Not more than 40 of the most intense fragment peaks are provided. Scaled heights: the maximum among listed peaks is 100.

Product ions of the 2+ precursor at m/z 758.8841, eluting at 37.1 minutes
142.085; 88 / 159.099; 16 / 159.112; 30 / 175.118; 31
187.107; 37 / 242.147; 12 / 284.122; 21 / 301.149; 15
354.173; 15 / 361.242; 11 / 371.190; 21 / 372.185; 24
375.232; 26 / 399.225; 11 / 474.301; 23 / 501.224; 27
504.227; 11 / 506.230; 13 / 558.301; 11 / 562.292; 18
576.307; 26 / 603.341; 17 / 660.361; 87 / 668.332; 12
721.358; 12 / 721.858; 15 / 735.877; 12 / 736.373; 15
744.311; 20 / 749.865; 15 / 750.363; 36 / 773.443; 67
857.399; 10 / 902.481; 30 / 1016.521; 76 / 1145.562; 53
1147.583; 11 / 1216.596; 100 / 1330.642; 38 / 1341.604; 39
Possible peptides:
  K[+58.0055]NAENELGEVTVR: 0.75
  anything else: 0.25
Fragment assignments: a1 159.112; y1 175.118; b2-NH3 284.122; b2 301.149; b3-H2O 354.173; b3 372.185; y3 375.232; y4 474.301; b4 501.224; y5 603.341; y6 660.361; b6 744.311; prec-H2O²⁺ 749.865; prec-NH3²⁺ 750.363; y7 773.443; b7 857.399; y8 902.481; y9 1016.521; y10 1145.562; y11 1216.596; y12 1330.642

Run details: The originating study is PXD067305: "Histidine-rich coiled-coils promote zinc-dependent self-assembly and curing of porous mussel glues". Sample from Mytilus edulis. The study examines a histidine-rich mussel foot protein (mefp-12) and its role in zinc-dependent assembly and curing of mussel adhesive plaques. Gel bands of mussel glue proteins were analysed by proteomics to identify proteins. The proteins were cleaved with trypsin. Instrument = Orbitrap Fusion.